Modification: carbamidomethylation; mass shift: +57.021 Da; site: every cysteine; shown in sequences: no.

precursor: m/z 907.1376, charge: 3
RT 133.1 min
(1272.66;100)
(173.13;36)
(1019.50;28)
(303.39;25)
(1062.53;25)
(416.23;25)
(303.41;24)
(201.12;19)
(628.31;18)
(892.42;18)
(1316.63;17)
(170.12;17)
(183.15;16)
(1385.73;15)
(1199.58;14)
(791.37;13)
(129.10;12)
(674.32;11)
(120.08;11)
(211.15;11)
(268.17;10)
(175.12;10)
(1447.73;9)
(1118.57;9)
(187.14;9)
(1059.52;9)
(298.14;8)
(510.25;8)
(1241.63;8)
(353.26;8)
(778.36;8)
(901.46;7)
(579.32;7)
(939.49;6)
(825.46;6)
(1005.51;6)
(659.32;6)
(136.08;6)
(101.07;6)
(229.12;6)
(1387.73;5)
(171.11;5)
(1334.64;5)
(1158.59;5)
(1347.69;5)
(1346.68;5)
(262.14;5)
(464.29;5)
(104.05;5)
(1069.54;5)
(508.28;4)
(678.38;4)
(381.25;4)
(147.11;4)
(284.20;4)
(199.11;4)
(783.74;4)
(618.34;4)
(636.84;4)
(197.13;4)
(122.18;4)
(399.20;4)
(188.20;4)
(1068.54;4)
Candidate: KFDCNIQLVESIPIGLTYPDGSPR
P(correct): 0.99
Modifications: only the fixed ones; Elemental formula: C121H191N31O38S; Monoisotopic mass: 2718.3687 Da; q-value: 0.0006; Termini: one end was not made by the enzyme
Matched peaks:
175.12: y1 +R
416.23: y4 +GSP
628.31: y6 +PD
791.37: y7 +Y
892.42: y8 +T
1005.51: y9 +L
1062.53: y10 +G
1272.66: y12 +PI
636.84: y12 2+
778.36: b6
1019.50: b8 +QL
510.25: b8 2+
1118.57: b9 +V
1334.64: b11 +ES
1447.73: b12 +I
399.20: y4-NH3
1158.59: y11-NH3
1316.63: b11-H2O
659.32: b11-NH3 2+
901.46: precursor-NH3 3+
171.11: internal-IG
173.13: internal-SI-CO
183.15: internal-IP-CO
201.12: internal-SI
211.15: internal-IP
229.12: internal-VE
268.17: internal-PIG
284.20: internal-IGL
381.25: internal-IPIG
101.07: Imm-Q
120.08: Imm-F
136.08: Imm-Y

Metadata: Source species: Drosophila melanogaster. Enzymatic digestion was performed using trypsin. The technique used to fragment the peptides was HCD.